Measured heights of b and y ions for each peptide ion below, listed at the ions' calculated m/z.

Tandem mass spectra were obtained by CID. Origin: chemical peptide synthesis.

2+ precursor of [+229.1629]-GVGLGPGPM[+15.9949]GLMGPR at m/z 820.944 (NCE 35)
272.172 ... 20 = y2
287.192 ... 200 = b1
329.193 ... 100 = y3
386.260 ... 450 = b2
443.282 ... 639 = b3
460.234 ... 80 = y4
514.754 ... 50 = y10 2+
543.265 ... 50 = y11 2+
556.366 ... 929 = b4
573.318 ... 30 = y5
599.807 ... 30 = y12 2+
613.387 ... 999 = b5
628.318 ... 20 = y13 2+
630.339 ... 190 = y6
677.852 ... 10 = y14 2+
710.440 ... 130 = b6
767.461 ... 390 = b7
777.375 ... 40 = y7
864.514 ... 20 = b8
874.427 ... 100 = y8
931.449 ... 70 = y9
1011.549 ... 190 = b9
1028.502 ... 549 = y10
1068.571 ... 60 = b10
1085.523 ... 709 = y11
1181.655 ... 130 = b11
1198.607 ... 110 = y12
1255.629 ... 330 = y13
1312.695 ... 160 = b12
1354.697 ... 50 = y14
1369.717 ... 70 = b13
1466.770 ... 20 = b14

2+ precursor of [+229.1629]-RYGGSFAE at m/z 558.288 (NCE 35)
219.098 ... 180 = y2
332.192 ... 50 = b4 2+
366.166 ... 50 = y3
375.708 ... 240 = b5 2+
386.271 ... 90 = b1
449.243 ... 729 = b6 2+
453.198 ... 20 = y4
484.761 ... 999 = b7 2+
510.219 ... 40 = y5
567.241 ... 10 = y6
606.356 ... 20 = b3
663.378 ... 30 = b4
730.304 ... 20 = y7
750.410 ... 90 = b5
897.478 ... 240 = b6
968.515 ... 140 = b7

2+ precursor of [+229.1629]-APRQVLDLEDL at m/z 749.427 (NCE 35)
301.207 ... 30 = b1
391.248 ... 10 = b5 2+
447.790 ... 30 = b6 2+
505.303 ... 639 = b7 2+
554.361 ... 10 = b3
561.845 ... 60 = b8 2+
626.367 ... 300 = b9 2+
683.880 ... 999 = b10 2+
717.367 ... 60 = y6
781.488 ... 10 = b5
894.572 ... 20 = b6
1009.599 ... 40 = b7
1122.683 ... 20 = b8
1197.647 ... 60 = y10
1251.726 ... 20 = b9

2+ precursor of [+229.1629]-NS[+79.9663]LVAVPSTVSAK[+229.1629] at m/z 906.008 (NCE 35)
344.213 ... 40 = b1
376.276 ... 140 = y1
447.313 ... 30 = y2
511.211 ... 30 = b2
534.345 ... 90 = y3
544.829 ... 30 = y9 2+
624.296 ... 10 = b3
633.413 ... 30 = y4
723.364 ... 290 = b4
734.461 ... 20 = y5
794.401 ... 200 = b5
821.493 ... 20 = y6
893.469 ... 280 = b6
918.546 ... 999 = y7
1017.614 ... 210 = y8
1088.651 ... 390 = y9
1187.720 ... 160 = y10
1300.804 ... 140 = y11

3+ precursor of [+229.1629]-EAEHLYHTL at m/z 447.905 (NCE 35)
233.150 ... 80 = y2
348.679 ... 320 = b4 2+
359.213 ... 20 = b1
392.211 ... 80 = y6 2+
405.221 ... 999 = b5 2+
430.250 ... 40 = b2
486.753 ... 50 = b6 2+
492.251 ... 10 = y8 2+
533.272 ... 60 = y4
555.282 ... 130 = b7 2+
559.292 ... 170 = b3
605.806 ... 170 = b8 2+
646.356 ... 60 = y5
696.351 ... 50 = b4
809.435 ... 20 = b5
972.499 ... 30 = b6

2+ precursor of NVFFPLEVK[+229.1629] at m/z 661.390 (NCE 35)
214.119 ... 40 = b2
361.187 ... 380 = b3
376.276 ... 390 = y1
407.765 ... 200 = y5 2+
475.344 ... 300 = y2
481.300 ... 230 = y6 2+
508.255 ... 320 = b4
554.834 ... 270 = y7 2+
604.387 ... 80 = y3
605.308 ... 50 = b5
717.471 ... 30 = y4
718.392 ... 40 = b6
814.524 ... 999 = y5
847.435 ... 160 = b7
946.503 ... 210 = b8
961.592 ... 220 = y6
1108.660 ... 120 = y7